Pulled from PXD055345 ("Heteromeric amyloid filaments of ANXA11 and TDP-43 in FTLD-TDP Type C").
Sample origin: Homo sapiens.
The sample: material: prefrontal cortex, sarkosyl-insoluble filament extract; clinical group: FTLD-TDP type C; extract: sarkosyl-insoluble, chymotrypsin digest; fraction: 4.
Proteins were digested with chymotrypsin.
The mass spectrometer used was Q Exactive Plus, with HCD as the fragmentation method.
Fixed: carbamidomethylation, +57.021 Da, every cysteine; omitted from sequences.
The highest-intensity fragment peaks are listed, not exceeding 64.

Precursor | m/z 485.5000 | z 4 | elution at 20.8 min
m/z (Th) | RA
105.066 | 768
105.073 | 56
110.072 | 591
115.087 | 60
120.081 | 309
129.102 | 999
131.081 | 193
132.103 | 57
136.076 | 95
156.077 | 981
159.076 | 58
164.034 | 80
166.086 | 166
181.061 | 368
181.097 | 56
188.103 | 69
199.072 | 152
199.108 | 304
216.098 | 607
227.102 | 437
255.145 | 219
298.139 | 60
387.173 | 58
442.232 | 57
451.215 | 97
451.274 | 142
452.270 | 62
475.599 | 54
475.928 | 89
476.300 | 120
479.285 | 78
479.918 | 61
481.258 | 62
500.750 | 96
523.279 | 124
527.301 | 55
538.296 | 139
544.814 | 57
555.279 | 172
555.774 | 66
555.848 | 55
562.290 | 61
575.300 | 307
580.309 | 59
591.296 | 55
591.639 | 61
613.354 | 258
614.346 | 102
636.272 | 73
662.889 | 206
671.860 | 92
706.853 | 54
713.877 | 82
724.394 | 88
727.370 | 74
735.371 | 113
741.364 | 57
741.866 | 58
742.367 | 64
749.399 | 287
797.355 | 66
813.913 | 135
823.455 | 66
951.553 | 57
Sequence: SQPEAGGSHHKVSVSPVVH (99%)
Modifications: none
Chemical formula: C83H131N27O27
Mass error: +0.1 ppm
Explained intensity: 40%
Bonds covered: 13 of 18
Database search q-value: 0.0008
Protein: Heterogeneous nuclear ribonucleoprotein L-like (HNRNPLL, Q8WVV9)
Location: 61-79
Species: Homo sapiens
Neutral mass: 1937.971 Da
Peak identities:
110.072,imm(H)
156.077,y1
188.103,a2
199.072,b2-NH3
216.098,b2
255.145,y2
298.139,internal-PEA
451.274,y4
538.296,y5
544.814,y10++
562.290,b17+++
575.300,y17+++
613.354,y11++
713.877,y14++
724.394,y7
749.399,y15++
813.913,y16++
823.455,y8
951.553,y9